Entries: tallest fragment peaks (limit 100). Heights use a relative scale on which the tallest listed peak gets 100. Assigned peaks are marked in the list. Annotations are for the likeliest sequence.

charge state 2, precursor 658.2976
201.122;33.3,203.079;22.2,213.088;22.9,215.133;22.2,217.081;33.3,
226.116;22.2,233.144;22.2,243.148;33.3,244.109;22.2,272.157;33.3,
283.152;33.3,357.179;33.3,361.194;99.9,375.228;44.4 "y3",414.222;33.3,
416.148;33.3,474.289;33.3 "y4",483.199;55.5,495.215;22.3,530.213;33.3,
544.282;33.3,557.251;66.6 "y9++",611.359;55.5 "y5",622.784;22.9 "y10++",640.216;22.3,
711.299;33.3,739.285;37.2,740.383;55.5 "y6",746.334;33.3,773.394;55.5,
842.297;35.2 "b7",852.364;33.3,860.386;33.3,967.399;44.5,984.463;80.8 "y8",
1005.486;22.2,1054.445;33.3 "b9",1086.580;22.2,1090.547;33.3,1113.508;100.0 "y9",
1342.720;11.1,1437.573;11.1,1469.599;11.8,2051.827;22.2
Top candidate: AMEDEEHVLDK
Match confidence: 0.99
Calculated mass: 1314.5762 Da; Mass error: +3.4 ppm; Matched intensity: 33%; Bonds covered: 8 of 10; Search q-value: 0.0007; From protein: B30.2/SPRY domain-containing protein (GSONMT00022186001, A0A060XGE1); Location: 233-243; Measured neutral mass: 1314.581 Da

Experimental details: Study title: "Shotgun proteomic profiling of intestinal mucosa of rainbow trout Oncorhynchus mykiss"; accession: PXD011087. The sample analysed here came from Oncorhynchus mykiss. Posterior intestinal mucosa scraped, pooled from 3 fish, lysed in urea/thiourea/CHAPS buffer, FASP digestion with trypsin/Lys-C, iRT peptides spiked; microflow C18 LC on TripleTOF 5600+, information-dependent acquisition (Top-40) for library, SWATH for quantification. Digested with trypsin. Acquisition was done on TripleTOF 5600.